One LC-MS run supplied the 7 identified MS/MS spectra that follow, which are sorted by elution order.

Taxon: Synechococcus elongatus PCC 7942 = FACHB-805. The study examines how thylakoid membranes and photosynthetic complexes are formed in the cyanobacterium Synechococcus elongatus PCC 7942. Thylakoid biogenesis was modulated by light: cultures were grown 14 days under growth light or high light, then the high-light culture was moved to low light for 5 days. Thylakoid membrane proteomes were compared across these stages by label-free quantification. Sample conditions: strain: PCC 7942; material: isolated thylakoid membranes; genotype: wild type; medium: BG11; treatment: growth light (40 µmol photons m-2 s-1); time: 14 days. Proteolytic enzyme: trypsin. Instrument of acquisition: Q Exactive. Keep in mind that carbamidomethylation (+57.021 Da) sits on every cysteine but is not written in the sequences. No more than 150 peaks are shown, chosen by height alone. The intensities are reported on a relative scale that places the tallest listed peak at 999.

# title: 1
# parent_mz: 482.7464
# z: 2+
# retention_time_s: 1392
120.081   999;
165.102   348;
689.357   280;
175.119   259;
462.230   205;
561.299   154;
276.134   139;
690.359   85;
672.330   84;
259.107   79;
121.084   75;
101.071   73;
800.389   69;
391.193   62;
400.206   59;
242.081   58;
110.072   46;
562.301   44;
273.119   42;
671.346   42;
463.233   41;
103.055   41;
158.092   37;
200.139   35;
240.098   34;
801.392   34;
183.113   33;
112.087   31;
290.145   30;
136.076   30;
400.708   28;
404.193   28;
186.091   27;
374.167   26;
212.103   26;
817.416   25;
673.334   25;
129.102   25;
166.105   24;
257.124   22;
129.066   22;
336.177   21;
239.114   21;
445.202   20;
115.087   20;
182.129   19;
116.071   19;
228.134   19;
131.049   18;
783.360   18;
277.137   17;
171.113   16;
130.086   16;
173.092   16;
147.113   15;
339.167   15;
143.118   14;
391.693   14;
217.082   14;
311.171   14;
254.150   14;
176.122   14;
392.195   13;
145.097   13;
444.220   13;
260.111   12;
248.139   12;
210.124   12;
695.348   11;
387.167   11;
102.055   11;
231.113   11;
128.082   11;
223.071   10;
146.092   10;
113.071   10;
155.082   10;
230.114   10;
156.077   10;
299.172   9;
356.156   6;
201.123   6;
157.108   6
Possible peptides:
* FQQVATDR: 99%
Elemental formula: C41H65N13O14
Cleavages seen: 7 of 7
Cleavage: one end was not made by the enzyme
What each peak is: 120.081 imm. F, 689.357 y6, 175.119 y1, 462.230 y4, 561.299 y5, 276.134 b2, 690.359 y6 M+1, 672.330 y6-NH3, 259.107 b2-NH3, 121.084 imm. F M+1, 101.071 imm. Q, 800.389 y7-NH3, 391.193 y3, 400.206 y7-H2O^2+, 562.301 y5 M+1, 273.119 y2-NH3, 671.346 y6-H2O, 463.233 y4 M+1, 158.092 y1-NH3, 200.139 internal-QV-CO, 801.392 y7-NH3 M+1, 112.087 imm. R-NH3, 290.145 y2, 400.708 y7-H2O^2+ M+1, 404.193 b3, 374.167 y3-NH3, 817.416 y7, 673.334 y6-NH3 M+1, 257.124 internal-QQ, 336.177 y6-H2O^2+, 445.202 y4-NH3, 228.134 internal-QV, 277.137 b2 M+1, 171.113 internal-VA, 173.092 internal-AT, 143.118 internal-VA-CO, 217.082 internal-TD, 176.122 y1 M+1, 392.195 y3 M+1, 145.097 internal-AT-CO, 444.220 y4-H2O, 260.111 b2-NH3 M+1, 248.139 a2, 387.167 b3-NH3, 155.082 internal-AT-H2O, 299.172 internal-QVA, 157.108 y1-H2O

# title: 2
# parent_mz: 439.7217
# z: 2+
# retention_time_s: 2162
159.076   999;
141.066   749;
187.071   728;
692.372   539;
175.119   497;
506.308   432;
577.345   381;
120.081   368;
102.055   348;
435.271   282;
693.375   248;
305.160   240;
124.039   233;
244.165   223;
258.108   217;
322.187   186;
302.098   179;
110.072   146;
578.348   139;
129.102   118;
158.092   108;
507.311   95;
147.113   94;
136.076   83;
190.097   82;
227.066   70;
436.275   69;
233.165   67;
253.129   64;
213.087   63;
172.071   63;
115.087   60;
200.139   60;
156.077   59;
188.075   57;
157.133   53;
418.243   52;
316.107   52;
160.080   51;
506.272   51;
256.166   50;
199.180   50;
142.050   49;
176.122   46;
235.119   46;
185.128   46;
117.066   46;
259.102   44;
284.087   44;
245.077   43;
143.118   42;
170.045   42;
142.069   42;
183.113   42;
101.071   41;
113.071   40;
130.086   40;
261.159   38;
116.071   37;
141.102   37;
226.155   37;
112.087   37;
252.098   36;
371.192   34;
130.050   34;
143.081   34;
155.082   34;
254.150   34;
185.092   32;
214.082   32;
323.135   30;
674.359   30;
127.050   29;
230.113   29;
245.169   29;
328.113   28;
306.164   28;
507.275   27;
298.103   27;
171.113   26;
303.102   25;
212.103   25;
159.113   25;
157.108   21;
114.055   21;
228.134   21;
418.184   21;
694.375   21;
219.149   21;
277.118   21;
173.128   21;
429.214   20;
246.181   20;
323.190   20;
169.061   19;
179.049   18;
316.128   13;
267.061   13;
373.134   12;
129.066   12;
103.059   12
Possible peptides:
* GEDAALFR: 99%
Elemental formula: C38H59N11O13
Cleavages seen: 6 of 7
From protein: ATP synthase subunit delta (atpH, Q31RF2)
Cleavage: one end was not made by the enzyme
What each peak is: 159.076 a2, 187.071 b2, 692.372 y6, 175.119 y1, 506.308 y4, 577.345 y5, 120.081 imm. F, 102.055 imm. E, 435.271 y3, 693.375 y6 M+1, 305.160 y2-NH3, 258.108 internal-DAA, 322.187 y2, 302.098 b3, 578.348 y5 M+1, 158.092 y1-NH3, 507.311 y4 M+1, 227.066 internal-ED-H2O, 436.275 y3 M+1, 233.165 internal-LF-CO, 115.087 internal-AA-CO, 188.075 b2 M+1, 157.133 internal-AL-CO, 418.243 y3-NH3, 160.080 a2 M+1, 256.166 internal-AAL, 176.122 y1 M+1, 185.128 internal-AL, 284.087 b3-H2O, 245.077 internal-ED, 261.159 internal-LF, 112.087 imm. R-NH3, 371.192 internal-DAAL, 143.081 internal-AA, 674.359 y6-H2O, 306.164 y2-NH3 M+1, 303.102 b3 M+1, 157.108 y1-H2O, 694.375 y6 M+2, 323.190 y2 M+1, 169.061 b2-H2O, 373.134 b4, 103.059 imm. E M+1

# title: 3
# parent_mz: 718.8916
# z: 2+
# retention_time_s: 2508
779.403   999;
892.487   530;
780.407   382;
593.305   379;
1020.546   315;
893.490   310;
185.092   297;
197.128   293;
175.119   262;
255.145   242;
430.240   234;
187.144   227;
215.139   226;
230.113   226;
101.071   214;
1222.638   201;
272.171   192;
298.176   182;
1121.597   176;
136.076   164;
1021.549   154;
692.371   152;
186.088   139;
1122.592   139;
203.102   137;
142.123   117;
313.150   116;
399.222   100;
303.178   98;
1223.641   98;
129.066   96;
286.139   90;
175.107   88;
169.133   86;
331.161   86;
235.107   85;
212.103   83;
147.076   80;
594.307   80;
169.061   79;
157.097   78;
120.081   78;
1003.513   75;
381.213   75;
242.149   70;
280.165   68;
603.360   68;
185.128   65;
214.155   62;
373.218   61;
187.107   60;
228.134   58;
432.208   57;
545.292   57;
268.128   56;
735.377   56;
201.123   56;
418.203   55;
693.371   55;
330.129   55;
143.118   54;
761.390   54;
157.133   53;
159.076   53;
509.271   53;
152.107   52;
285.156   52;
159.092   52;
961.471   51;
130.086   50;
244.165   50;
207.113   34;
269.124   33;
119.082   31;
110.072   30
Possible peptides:
* LTTTQISVYGTPR: 99%
Elemental formula: C63H105N17O21
Cleavages seen: 11 of 12
Cleavage: one end was not made by the enzyme
What each peak is: 779.403 y7, 892.487 y8, 780.407 y7 M+1, 593.305 y5, 1020.546 y9, 893.490 y8 M+1, 185.092 internal-TT-H2O, 197.128 b2-H2O, 175.119 y1, 255.145 y2-NH3, 430.240 y4, 187.144 a2, 215.139 b2, 230.113 internal-TQ, 101.071 imm. Q, 1222.638 y11, 272.171 y2, 298.176 b3-H2O, 1121.597 y10, 136.076 imm. Y, 1021.549 y9 M+1, 692.371 y6, 1122.592 y10 M+1, 203.102 internal-TT, 313.150 internal-TTQ-H2O, 399.222 b4-H2O, 1223.641 y11 M+1, 175.107 internal-TT-CO, 331.161 internal-TTQ, 212.103 internal-TQ-H2O, 594.307 y5 M+1, 1003.513 y9-NH3, 242.149 internal-QI, 214.155 internal-QI-CO, 373.218 y3, 187.107 internal-SV, 432.208 internal-TTTQ, 545.292 b5, 201.123 internal-IS, 693.371 y6 M+1, 761.390 y7-H2O, 159.076 internal-GT

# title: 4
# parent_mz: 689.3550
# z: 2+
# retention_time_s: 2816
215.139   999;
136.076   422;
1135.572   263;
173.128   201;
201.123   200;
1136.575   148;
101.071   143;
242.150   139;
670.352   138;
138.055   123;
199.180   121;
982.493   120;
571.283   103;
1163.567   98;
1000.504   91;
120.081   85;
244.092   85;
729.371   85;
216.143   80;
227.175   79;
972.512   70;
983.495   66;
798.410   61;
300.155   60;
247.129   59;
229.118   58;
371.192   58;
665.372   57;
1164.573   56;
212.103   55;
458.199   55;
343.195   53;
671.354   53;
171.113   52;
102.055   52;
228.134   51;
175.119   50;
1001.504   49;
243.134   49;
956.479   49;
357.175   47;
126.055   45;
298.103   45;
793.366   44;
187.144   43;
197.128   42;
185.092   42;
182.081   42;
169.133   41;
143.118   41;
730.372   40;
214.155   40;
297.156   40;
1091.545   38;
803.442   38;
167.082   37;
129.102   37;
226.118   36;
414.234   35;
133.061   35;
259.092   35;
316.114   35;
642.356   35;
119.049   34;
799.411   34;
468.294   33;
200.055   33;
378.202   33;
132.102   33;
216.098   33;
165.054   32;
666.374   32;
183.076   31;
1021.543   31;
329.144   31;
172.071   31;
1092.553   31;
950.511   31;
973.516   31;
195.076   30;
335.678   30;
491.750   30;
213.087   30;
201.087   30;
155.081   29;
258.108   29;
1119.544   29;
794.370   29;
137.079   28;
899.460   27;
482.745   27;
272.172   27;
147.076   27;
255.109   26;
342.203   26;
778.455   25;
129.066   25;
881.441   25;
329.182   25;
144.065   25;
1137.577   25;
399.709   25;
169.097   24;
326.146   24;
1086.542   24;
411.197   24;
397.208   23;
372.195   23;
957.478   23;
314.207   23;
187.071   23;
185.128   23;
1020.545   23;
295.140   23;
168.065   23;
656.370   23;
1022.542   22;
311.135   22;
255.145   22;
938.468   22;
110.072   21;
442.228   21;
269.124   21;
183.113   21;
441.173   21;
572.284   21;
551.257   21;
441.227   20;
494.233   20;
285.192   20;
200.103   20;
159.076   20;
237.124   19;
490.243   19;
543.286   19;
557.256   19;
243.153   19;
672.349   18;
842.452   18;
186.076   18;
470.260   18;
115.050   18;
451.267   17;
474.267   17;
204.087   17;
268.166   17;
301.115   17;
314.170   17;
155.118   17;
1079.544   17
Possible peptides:
* DRGEIVQTTYPV: 99%
Elemental formula: C60H96N16O21
Cleavages seen: 7 of 11
From protein: Twitching motility protein (Synpcc7942_2349, Q31KP0)
Cleavage: one end was not made by the enzyme
What each peak is: 215.139 y2, 136.076 imm. Y, 1135.572 a10, 1136.575 a10 M+1, 101.071 imm. Q, 670.352 b6, 982.493 b9-H2O, 571.283 b5, 1163.567 b10, 1000.504 b9, 216.143 y2 M+1, 972.512 a9, 983.495 b9-H2O M+1, 798.410 b7, 300.155 internal-GEI, 1164.573 b10 M+1, 458.199 b4, 671.354 b6 M+1, 102.055 imm. E, 1001.504 b9 M+1, 197.128 y2-H2O, 642.356 a6, 799.411 b7 M+1, 378.202 y3, 973.516 a9 M+1, 335.678 b6^2+, 491.750 b9-H2O^2+, 137.079 imm. Y M+1, 899.460 b8, 255.109 b2-NH3, 342.203 internal-EIV, 881.441 b8-H2O, 329.182 internal-VQT, 1137.577 a10 M+2, 399.709 b7^2+, 441.173 b4-NH3, 572.284 b5 M+1, 441.227 b8-H2O^2+, 543.286 a5, 470.260 internal-EIVQ

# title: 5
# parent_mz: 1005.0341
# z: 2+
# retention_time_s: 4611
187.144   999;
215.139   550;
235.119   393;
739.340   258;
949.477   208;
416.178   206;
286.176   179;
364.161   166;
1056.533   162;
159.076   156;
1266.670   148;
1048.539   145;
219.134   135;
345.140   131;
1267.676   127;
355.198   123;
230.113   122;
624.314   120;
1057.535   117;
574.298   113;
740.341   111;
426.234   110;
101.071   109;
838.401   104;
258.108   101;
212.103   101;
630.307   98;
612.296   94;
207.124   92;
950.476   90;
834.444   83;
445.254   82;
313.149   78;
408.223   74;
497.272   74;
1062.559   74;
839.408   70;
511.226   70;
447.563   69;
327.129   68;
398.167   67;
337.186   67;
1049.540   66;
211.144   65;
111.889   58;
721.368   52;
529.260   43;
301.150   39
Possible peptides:
* TIASAADIPLPHEFLDVSL: 90%
Elemental formula: C92H145N21O29
Cleavages seen: 6 of 18
From protein: Photosystem I P700 chlorophyll a apoprotein A1 (psaA, Q31LJ0)
Cleavage: one end was not made by the enzyme
What each peak is: 187.144 a2, 215.139 b2, 235.119 internal-PH, 739.340 internal-PHEFLD, 286.176 b3, 364.161 internal-PHE, 1056.533 y9, 159.076 internal-AS, 1266.670 y11, 219.134 y2, 345.140 internal-SAAD, 1267.676 y11 M+1, 355.198 b4-H2O, 230.113 internal-ASA, 624.314 internal-PHEFL, 1057.535 y9 M+1, 574.298 internal-PLPHE, 740.341 internal-PHEFLD M+1, 426.234 b5-H2O, 258.108 internal-AAD, 212.103 internal-ASA-H2O, 630.307 b7, 612.296 b7-H2O, 207.124 internal-PH-CO, 445.254 internal-PLPH, 497.272 b6-H2O, 511.226 internal-PHEF, 211.144 internal-IP, 721.368 internal-PLPHEF, 301.150 internal-ASAA

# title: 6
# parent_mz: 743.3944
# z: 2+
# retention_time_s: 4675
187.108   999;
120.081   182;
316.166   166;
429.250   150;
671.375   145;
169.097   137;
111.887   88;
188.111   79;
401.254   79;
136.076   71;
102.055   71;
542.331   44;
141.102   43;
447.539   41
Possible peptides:
* PAFLLEVGTEELPA: 90%
Elemental formula: C69H108N14O22
Cleavages seen: 6 of 13
Cleavage: one end was not made by the enzyme
What each peak is: 187.108 y2, 120.081 imm. F, 316.166 b3, 429.250 b4, 671.375 b6, 169.097 b2, 188.111 y2 M+1, 401.254 a4, 102.055 imm. E, 542.331 b5, 141.102 a2

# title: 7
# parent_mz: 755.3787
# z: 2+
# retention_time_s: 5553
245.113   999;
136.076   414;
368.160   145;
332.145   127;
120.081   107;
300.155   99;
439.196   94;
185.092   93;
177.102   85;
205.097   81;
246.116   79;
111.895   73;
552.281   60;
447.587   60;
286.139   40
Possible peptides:
* GFYALVDAILDSPE: 90%
Elemental formula: C70H104N14O23
Cleavages seen: 6 of 13
From protein: Phycobiliprotein ApcE (apcE, P28035)
Cleavage: one end was not made by the enzyme
What each peak is: 245.113 y2, 136.076 imm. Y, 368.160 b3, 332.145 y3, 120.081 imm. F, 300.155 internal-DAI, 439.196 b4, 185.092 internal-SP, 177.102 a2, 205.097 b2, 246.116 y2 M+1, 552.281 b5, 286.139 internal-VDA